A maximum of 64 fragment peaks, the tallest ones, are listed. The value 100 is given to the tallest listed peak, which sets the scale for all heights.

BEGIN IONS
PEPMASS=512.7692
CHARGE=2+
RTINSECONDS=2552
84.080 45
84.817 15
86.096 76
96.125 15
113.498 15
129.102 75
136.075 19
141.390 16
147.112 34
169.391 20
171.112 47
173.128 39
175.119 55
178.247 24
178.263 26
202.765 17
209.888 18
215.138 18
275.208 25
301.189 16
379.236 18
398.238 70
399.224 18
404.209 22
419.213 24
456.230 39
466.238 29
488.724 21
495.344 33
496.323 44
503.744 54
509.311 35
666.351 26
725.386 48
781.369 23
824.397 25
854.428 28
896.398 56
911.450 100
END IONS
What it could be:
1) LGESEAYKK 99%
PTMs: none; Elemental formula: C45H73N11O16; Monoisotopic mass: 1023.5237 Da; Precursor error: +0.2 ppm; Matched intensity: 43%; Bonds covered: 6 of 8; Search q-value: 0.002; Observed mass: 1023.524 Da; Stretches of unproven order: S4-E5, A6-Y7
Annotated peaks: [(911.450, "y8"), (86.096, "imm. L/I"), (129.102, "y1-H2O"), (725.386, "y6"), (171.112, "b2"), (84.080, "imm. K-NH3"), (456.230, "y8^2"), (509.311, "y4"), (147.112, "y1"), (854.428, "y7"), (275.208, "y2"), (136.075, "imm. Y")]

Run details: The sample: organism: Saccharomyces cerevisiae. Proteins were cut into peptides with trypsin. Fragmentation was carried out by HCD.